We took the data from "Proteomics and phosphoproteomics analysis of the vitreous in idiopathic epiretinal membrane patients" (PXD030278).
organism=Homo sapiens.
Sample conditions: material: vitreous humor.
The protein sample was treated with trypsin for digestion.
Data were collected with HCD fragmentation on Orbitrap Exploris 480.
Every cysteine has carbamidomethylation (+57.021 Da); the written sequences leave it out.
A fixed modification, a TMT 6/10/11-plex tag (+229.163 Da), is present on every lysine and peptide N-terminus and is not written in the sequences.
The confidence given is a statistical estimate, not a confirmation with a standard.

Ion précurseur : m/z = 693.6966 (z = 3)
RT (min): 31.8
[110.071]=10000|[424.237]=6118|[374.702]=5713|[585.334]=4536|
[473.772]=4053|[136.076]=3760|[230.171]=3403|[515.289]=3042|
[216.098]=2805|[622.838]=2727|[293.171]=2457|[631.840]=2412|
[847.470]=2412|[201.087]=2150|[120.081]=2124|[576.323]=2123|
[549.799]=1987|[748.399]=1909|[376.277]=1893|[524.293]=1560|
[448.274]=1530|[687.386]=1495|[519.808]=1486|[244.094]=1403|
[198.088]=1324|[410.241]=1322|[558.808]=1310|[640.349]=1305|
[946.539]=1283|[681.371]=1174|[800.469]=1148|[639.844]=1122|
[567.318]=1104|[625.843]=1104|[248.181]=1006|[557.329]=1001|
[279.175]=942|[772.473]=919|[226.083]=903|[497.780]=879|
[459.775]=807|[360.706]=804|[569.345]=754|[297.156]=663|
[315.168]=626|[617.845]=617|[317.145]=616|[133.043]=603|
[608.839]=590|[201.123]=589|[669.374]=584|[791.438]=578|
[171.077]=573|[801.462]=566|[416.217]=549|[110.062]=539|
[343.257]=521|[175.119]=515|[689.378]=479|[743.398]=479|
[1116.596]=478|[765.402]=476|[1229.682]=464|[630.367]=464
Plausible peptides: {"FAHYVVTSQVVNTANEA": 0.99}
Modified residues: only the fixed ones
Elemental formula: C90[13C]4H144N23[15N]O29
Calculated mass: 2078.0636 Da
Backbone bonds with an ion: 8 of 16
Measured neutral mass: 2078.068 Da
Order not shown by the fragments: F1-A2, S8-Q9, V11-A17
Marked peaks:
448.274,b2
585.334,b3
293.171,b3++
748.399,b4
374.702,b4++
847.470,b5
424.237,b5++
946.539,b6
473.772,b6++
524.293,b7++
631.840,b9++
681.371,b10++
201.087,y2-H2O
567.318,b3-H2O
515.289,b7-H2O++
1116.596,b8-H2O
558.808,b8-H2O++
622.838,b9-H2O++
198.088,SQ-H2O internal
201.123,VT internal
216.098,SQ internal
226.083,NE-H2O internal
244.094,NE internal
297.156,SQV-H2O internal
315.168,SQV internal
317.145,TSQ internal
416.217,VTSQ internal
110.071,immonium H
120.081,immonium F
136.076,immonium Y
230.171,whole tag